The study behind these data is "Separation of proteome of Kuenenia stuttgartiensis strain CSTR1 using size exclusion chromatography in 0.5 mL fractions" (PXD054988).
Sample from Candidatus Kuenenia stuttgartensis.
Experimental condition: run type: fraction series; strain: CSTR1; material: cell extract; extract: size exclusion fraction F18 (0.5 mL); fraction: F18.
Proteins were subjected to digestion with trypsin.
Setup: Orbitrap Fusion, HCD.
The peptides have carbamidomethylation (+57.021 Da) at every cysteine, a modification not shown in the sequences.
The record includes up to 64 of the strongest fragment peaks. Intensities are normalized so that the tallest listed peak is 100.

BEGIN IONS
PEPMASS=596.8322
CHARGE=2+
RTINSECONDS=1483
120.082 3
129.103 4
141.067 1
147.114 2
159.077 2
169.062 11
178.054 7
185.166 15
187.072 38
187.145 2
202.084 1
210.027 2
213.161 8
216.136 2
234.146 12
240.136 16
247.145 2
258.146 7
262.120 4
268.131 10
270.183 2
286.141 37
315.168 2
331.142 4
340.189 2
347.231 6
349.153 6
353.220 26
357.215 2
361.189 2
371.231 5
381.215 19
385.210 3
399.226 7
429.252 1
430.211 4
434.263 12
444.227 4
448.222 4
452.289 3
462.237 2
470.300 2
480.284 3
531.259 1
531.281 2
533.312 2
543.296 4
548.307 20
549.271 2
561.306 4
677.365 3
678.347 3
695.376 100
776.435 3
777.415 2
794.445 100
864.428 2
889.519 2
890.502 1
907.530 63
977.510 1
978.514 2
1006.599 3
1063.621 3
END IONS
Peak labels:
- 147.114: y1 +K
- 234.146: y2 +S
- 347.231: y3 +L
- 434.263: y4 +S
- 548.307: y5 +N
- 695.376: y6 +F
- 794.445: y7 +V
- 907.530: y8 +I
- 1006.599: y9 +V
- 1063.621: y10 +G
- 187.072: b2 +EG
- 286.141: b3 +V
- 399.226: b4 +I
- 129.103: y1-H2O
- 216.136: y2-H2O
- 531.281: y5-NH3
- 677.365: y6-H2O
- 678.347: y6-NH3
- 776.435: y7-H2O
- 777.415: y7-NH3
- 889.519: y8-H2O
- 890.502: y8-NH3
- 169.062: b2-H2O
- 268.131: b3-H2O
- 381.215: b4-H2O
- 480.284: b5-H2O
- 159.077: a2
- 258.146: a3
- 371.231: a4
- 185.166: int(VI-CO)
- 202.084: int(NS)
- 213.161: int(VI)
- 247.145: int(VF)
- 262.120: int(FN)
- 270.183: int(GVI)
- 315.168: int(NSL)
- 331.142: int(FNS-H2O)
- 349.153: int(FNS)
- 361.189: int(VFN)
- 448.222: int(VFNS)
- 462.237: int(FNSL)
- 120.082: imm(F)
Best candidate: EGVIVFNSLSK
Confidence: confident, 99%
Runners-up: -
Molecular formula: C54H89N13O17
Precursor mass error: -0.1 ppm
Explained intensity: 85%
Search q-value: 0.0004
Protein match: LL-diaminopimelate aminotransferase (dapC, Q1Q3U7)
Protein positions: 227-237